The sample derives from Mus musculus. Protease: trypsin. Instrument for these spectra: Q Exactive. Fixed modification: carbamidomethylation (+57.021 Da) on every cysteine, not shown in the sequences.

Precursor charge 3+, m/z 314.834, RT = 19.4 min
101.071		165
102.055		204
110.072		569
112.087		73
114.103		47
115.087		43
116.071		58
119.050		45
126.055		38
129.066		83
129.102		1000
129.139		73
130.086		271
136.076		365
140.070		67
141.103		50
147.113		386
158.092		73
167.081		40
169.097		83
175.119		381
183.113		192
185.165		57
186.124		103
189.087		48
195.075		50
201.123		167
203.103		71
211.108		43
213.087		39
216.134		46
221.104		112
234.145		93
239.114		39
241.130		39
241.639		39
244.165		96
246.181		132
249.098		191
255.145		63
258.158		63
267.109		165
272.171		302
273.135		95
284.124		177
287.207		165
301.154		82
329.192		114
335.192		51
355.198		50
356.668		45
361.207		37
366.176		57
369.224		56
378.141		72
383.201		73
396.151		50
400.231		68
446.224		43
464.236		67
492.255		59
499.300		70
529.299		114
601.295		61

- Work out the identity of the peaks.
  immonium E = 102.055, immonium H = 110.072, y2-NH3²⁺ = 116.071, y1-H2O = 129.102, y1-NH3 = 130.086, y1 = 147.113, a2 = 185.165, y5²⁺ = 301.154, y3 = 335.192, y6-H2O²⁺ = 356.668, int VEH = 366.176, int EHE-H2O = 378.141, int EHE = 396.151, y4-H2O = 446.224, y4 = 464.236, y5 = 601.295

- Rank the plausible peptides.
  LVEHESTK
Confidence: very likely, 95%

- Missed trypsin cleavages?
  Missed cleavages: none.

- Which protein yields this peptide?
  Protein bassoon (Bsn, O88737), residues 2959 to 2966.

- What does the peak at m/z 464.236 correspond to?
  m/z 464.236: y4, the last 4 residues (ESTK), charge 1+.